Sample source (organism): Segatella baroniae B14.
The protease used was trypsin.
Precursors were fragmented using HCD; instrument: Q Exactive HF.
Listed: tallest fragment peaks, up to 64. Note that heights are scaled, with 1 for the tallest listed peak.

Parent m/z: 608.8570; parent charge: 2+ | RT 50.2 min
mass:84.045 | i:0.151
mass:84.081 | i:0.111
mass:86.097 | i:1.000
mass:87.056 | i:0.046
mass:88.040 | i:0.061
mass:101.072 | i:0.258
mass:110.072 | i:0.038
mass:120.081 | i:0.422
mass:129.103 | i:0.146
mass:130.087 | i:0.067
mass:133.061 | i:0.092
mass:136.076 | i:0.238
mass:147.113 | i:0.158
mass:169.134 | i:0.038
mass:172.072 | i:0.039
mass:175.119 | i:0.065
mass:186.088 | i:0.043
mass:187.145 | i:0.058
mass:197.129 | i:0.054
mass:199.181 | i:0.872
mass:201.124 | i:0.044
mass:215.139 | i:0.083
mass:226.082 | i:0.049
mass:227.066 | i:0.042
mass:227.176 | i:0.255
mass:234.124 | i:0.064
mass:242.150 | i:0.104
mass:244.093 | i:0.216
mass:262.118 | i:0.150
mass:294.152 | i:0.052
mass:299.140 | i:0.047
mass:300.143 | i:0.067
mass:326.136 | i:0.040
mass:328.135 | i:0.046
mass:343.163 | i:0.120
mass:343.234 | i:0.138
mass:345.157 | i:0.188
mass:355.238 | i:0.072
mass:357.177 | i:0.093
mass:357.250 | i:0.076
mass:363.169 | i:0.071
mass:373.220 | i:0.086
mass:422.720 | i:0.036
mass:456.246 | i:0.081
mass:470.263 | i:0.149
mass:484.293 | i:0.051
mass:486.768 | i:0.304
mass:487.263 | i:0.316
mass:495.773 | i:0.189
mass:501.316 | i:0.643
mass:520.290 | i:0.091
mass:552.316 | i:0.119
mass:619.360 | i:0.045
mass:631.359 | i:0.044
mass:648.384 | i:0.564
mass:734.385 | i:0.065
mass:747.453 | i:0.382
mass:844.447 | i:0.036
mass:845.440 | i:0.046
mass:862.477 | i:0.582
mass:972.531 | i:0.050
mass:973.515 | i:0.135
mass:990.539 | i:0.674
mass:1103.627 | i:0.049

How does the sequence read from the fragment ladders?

With m/z 608.8570 and charge 2+, the precursor has a neutral mass of 1215.699 Da.

The y series is read from the C-terminus and starts from water plus a proton (19.018):
y1 147.113: +128.095 = K
y? 501.316: +354.203 = residues left unassigned
y? 648.384: +147.068 = F
y? 747.453: +99.069 = V
y? 862.477: +115.024 = D
y? 990.539: +128.062 = Q
y? 1103.627: +113.088 = L/I
The gap from the last y ion to the whole peptide (MH+) is 113.08, which corresponds to L/I

Here is the b series, read from the N-terminus and starting from a proton (1.007):
b2 227.176: +226.169 = maybe L/I + L/I
b3 355.238: +128.062 = Q
b4 470.263: +115.025 = D

What the steps support is LLQDVF[354.203]K; they leave the rest open. I and L are not distinguished.

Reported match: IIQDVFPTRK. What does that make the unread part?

The gap of 354.203 is PTR, calculated 354.202.
Total: 1215.698 Da calculated, 1215.699 Da from the precursor.

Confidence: 99%
Ions assigned:
* 86.097 = imm(L/I)
* 199.181 = a2
* 990.539 = y8
* 501.316 = y4
* 862.477 = y7
* 648.384 = y5
* 120.081 = imm(F)
* 747.453 = y6
* 487.263 = y8-NH3++
* 486.768 = y8-H2O++
* 101.072 = imm(Q)
* 227.176 = b2
* 244.093 = QD internal
* 495.773 = y8++
* 147.113 = y1
* 84.045 = imm(Q-NH3)
* 470.263 = b4
* 129.103 = y1-H2O
* 973.515 = y8-NH3
* 343.163 = QDV internal
* 552.316 = y9++
* 84.081 = imm(K-NH3)
* 242.150 = IQ internal
* 357.177 = IQD internal
* 456.246 = IQDV internal
* 355.238 = b3
* 130.087 = y1-NH3
* 88.040 = imm(D)
* 484.293 = y4-NH3
* 972.531 = y8-H2O
* 1103.627 = y9
* 631.359 = y5-NH3